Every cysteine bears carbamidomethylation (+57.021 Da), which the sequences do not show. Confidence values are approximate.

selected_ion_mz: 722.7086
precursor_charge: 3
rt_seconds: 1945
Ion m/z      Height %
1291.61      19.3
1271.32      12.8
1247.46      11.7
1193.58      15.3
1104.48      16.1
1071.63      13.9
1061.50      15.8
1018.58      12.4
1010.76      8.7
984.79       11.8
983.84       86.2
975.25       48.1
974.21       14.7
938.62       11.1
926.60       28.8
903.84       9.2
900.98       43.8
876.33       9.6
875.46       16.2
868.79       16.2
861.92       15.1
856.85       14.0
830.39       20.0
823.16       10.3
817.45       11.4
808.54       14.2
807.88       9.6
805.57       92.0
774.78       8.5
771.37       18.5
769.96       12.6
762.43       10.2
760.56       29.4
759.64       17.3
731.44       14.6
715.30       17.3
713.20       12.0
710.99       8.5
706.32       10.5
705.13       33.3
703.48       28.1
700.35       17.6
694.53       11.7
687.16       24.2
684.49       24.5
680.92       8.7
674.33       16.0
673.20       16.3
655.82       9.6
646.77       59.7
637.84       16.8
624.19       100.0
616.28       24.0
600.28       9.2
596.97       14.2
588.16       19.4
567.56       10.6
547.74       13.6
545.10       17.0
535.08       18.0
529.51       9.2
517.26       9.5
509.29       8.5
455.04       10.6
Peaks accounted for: y18²⁺ at 983.84, b12²⁺ at 646.77, y13²⁺ at 705.13, b15²⁺ or y14-H2O²⁺ at 760.56, b13²⁺ at 703.48, b12 at 1291.61, y8 at 875.46, b11²⁺ at 596.97, y8 13C at 876.33, y4-NH3 at 517.26
Call: VTDELAQNHIAVNGGIMEVR (80%) or something else (20%)
Measured neutral mass: 2165.104 Da

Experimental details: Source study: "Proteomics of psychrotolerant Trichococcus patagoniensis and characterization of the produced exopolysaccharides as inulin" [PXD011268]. The sample analysed here came from Trichococcus patagoniensis. Cells lysed by French press; 40 µg protein run briefly on SDS gel, Coomassie stained, reduced and carbamidomethylated, cut into 4 slices, in-gel trypsin digestion; nanoLC–LTQ-Orbitrap XL MS/MS. Sample details: strain: DSM 18806T; material: cells; treatment: growth at 30 °C; extract: French press lysate, in-gel tryptic digest; fraction: gel slice d. The protein sample was treated with trypsin for digestion. Tandem mass spectra were obtained by CID. Fragments were measured at unit resolution, so match them within 0.5 m/z.